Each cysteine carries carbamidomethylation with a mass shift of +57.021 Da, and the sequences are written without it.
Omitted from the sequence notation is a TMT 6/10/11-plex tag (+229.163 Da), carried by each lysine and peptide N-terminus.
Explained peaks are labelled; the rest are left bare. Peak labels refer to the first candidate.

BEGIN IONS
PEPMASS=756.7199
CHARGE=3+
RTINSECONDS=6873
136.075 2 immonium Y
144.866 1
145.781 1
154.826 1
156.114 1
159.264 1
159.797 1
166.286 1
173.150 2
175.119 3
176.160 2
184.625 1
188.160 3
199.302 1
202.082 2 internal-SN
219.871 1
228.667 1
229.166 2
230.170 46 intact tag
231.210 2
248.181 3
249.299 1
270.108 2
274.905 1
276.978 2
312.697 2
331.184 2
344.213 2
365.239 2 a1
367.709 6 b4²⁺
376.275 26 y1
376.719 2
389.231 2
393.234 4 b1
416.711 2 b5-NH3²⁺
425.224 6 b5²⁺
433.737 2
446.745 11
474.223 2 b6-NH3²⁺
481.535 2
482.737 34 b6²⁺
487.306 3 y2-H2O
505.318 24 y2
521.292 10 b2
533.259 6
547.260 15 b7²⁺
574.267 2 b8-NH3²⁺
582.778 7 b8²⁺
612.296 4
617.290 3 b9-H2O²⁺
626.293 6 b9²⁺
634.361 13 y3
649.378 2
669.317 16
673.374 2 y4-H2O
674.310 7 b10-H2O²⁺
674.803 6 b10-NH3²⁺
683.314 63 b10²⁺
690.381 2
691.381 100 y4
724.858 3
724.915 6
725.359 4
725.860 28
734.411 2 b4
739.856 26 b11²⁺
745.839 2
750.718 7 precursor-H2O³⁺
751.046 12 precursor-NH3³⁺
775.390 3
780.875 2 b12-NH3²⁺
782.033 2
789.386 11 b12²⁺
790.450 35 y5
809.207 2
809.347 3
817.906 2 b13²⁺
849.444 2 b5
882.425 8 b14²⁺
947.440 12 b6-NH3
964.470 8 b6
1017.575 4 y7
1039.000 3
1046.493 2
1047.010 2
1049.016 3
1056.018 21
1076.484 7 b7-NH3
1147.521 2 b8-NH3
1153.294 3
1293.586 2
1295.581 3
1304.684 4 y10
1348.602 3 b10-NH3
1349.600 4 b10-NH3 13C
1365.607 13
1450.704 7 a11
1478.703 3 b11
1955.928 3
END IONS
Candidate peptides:
1) YQGRDDEASNLVGEEK | very strong, 99%
Modifications: only the fixed ones; Molecular formula: C90[13C]8H156N24[15N]2O35; Error: -2.5 ppm; Bond coverage: 14 of 15; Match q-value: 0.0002; Measured neutral mass: 2267.138 Da; Order not fixed by the main ion series: G3-R4

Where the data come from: In terms of species, the sample is from Homo sapiens. Experimental condition: material: lung tissue; clinical group: never-smoker lung adenocarcinoma without EGFR or ALK alteration; extract: tryptic peptides, high-pH reversed-phase fraction, global proteome; fraction: 13. Proteolysis was carried out with trypsin. The fragmentation method was HCD, and the measurements were made on Q Exactive.